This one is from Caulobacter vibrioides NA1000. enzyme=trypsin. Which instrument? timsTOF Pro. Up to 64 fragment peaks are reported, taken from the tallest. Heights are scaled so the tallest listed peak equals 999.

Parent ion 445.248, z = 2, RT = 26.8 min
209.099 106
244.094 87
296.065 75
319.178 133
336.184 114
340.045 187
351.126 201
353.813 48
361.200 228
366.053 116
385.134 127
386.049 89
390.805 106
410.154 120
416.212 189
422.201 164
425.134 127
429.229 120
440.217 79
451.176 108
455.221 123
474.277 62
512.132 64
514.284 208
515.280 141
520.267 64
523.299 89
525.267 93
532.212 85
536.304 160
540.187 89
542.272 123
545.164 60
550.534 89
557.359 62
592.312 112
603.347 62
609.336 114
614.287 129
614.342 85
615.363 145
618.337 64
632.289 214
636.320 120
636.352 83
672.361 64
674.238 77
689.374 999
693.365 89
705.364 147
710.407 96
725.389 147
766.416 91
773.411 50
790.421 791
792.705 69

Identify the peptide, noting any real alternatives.
1. VTSQLWR (confidence 0.85)

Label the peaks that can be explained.
y5-H2O^2+	336.184
y2	361.200
b4	416.212
y3	474.277
y5	689.374
y6	790.421